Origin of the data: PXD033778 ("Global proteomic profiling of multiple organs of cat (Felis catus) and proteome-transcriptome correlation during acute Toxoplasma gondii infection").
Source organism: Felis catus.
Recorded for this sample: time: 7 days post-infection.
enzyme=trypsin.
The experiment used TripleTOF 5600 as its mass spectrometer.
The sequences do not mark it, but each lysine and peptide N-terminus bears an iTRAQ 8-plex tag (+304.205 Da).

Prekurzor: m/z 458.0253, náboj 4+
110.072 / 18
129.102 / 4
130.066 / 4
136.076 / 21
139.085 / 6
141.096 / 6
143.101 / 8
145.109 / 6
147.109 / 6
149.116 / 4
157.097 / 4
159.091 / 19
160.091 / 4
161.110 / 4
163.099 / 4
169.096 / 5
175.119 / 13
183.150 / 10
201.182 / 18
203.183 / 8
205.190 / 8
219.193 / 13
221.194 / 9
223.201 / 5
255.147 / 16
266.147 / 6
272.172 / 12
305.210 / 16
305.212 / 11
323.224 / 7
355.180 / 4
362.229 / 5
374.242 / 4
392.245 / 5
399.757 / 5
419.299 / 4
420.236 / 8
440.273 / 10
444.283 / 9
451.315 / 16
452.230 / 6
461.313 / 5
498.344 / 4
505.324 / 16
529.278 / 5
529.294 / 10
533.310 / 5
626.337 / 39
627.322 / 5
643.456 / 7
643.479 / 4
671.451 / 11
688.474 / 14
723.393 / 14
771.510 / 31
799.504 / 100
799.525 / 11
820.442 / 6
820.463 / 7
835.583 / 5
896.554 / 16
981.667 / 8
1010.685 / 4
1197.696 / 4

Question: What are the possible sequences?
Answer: RPLQPLPPPAWPR
Conf.: 99%

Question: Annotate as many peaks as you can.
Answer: 159.091 immonium W, 169.096 internal PA, 175.119 y1, 255.147 y2-NH3, 266.147 internal PPA, 272.172 y2, 305.212 intact tag, 440.273 b5-NH3²⁺, 452.230 internal PPAW, 461.313 b1, 505.324 b6²⁺, 529.294 y4, 626.337 y5, 643.456 a3, 671.451 b3, 723.393 y6, 771.510 a4, 799.504 b4, 820.442 y7, 896.554 b5

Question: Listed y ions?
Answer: y1, y2, y4, y5, y6 and y7.

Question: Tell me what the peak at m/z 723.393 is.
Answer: m/z: 723.393 | Ion: y6 | Description: the last 6 residues (PPAWPR), charge 1+

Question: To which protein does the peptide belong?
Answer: Elastin microfibril interfacer 2 (EMILIN2, A0ABI7WCQ9), residues 857 to 869.

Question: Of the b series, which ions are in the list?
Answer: b1, b3, b4, b5 and b6.